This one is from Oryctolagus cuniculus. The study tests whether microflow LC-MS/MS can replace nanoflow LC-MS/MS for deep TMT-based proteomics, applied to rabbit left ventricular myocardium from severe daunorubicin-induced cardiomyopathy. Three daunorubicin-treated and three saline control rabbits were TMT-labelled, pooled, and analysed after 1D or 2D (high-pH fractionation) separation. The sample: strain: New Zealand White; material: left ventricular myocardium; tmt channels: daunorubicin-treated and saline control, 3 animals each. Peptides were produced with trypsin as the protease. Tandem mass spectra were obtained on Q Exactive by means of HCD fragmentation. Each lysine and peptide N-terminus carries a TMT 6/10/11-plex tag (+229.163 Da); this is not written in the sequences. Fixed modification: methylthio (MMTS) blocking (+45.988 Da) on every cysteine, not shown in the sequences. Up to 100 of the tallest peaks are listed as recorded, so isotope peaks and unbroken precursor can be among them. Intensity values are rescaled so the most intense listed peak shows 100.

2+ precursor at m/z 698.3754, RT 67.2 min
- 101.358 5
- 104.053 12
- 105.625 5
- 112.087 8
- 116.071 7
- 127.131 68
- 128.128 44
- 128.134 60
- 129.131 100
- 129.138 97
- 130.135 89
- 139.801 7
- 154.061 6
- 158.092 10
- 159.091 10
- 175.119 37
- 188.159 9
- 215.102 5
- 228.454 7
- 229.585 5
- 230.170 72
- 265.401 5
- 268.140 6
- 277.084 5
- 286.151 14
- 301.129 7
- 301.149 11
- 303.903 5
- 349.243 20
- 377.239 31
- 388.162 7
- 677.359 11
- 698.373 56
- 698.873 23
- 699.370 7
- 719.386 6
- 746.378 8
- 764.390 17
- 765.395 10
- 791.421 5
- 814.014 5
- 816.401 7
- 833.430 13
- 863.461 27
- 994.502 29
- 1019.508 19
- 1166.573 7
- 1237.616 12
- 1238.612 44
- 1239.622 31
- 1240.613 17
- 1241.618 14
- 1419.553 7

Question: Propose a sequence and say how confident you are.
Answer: FWNSVMVQR [high, 99%]

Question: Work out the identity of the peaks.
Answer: immonium M = 104.053, immonium R-NH3 = 112.087, tag reporter = 127.131, tag reporter = 128.128, tag reporter = 128.134, tag reporter = 129.131, tag reporter = 129.138, tag reporter = 130.135, y1-NH3+ = 158.092, immonium W = 159.091, y1+ = 175.119, intact tag = 230.170, y2-NH3+ = 286.151, int(WN) = 301.129, int(NSV) = 301.149, a1+ = 349.243, b1+ = 377.239, int(WNS) = 388.162, b3+ = 677.359, precursor++ = 698.373, precursor++ iso1 = 698.873, precursor++ iso2 = 699.370, y6+ = 719.386, b4-H2O+ = 746.378, b4+ = 764.390, b4+ iso1 = 765.395, y7-NH3+ = 816.401, y7+ = 833.430, b5+ = 863.461, b6+ = 994.502, y8+ = 1019.508

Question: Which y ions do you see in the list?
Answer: y1, y6, y7 and y8.

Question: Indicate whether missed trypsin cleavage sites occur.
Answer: Count: 0.

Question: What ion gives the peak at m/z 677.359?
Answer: The ion at m/z 677.359 is b3+, corresponding to the first 3 residues (FWN), charge 1+.

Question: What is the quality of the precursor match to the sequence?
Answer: The mass error is +2.2 ppm, as the calculated m/z is 698.3739.